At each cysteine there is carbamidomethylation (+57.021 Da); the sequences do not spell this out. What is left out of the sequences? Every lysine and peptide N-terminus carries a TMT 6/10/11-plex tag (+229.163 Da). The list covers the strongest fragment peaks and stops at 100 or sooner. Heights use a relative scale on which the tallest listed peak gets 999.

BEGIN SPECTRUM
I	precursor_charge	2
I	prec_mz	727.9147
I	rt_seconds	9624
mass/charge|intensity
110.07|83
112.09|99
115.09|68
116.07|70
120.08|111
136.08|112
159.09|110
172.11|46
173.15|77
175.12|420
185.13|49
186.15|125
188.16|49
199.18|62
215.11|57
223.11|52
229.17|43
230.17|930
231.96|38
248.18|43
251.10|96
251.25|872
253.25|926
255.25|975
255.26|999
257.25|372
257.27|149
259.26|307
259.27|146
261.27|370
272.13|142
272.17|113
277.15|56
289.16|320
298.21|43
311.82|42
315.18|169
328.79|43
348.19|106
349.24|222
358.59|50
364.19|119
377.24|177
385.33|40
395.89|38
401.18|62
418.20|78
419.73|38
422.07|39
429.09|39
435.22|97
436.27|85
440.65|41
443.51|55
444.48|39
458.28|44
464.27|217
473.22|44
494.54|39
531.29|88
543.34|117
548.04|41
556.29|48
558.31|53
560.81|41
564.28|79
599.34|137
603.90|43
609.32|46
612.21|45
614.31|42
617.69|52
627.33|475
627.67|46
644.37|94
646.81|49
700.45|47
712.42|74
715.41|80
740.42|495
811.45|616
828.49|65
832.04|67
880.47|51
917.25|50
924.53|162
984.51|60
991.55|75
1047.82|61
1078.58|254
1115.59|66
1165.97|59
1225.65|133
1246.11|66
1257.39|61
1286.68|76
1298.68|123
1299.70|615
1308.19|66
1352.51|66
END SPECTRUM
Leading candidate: FSYLAIIEGGR, probability 0.99
PTMs: only the fixed ones
Chemical formula: C65[13C]4H108N15[15N]O18
Monoisotopic mass: 1453.8132 Da
Error: +1.1 ppm
Cleavages seen: 9 of 10
Order taken from the database: none
Peaks accounted for:
230.17  cleaved tag
811.45  b5
740.42  b4
627.33  b3
175.12  y1
289.16  y3
1078.58  y10
349.24  a1
464.27  b2
377.24  b1
924.53  b6
272.13  y3-NH3
599.34  a3
364.19  int. SYL
136.08  imm(Y)
120.08  imm(F)
348.19  int. YLA
112.09  imm(R-NH3)
435.22  int. SYLA
644.37  y6
531.29  y5
436.27  a2
715.41  y7
418.20  y4
991.55  y9
712.42  a4
828.49  y8
401.18  y4-NH3
215.11  y2-NH3
609.32  b3-H2O
298.21  int. LAI

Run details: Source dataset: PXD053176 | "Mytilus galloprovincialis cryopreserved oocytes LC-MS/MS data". The sample originates from Mytilus galloprovincialis. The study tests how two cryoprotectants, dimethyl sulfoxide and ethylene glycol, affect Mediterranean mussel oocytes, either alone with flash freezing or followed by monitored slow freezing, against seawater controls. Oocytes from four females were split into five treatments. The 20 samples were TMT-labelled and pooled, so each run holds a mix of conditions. The sample: material: oocytes; multiplexed conditions: seawater control, DMSO 1.5 M, ethylene glycol 1.5 M, each cryoprotectant with flash freezing or monitored slow freezing; fraction: 7. Proteolytic enzyme: trypsin. Acquired on LTQ Orbitrap Elite.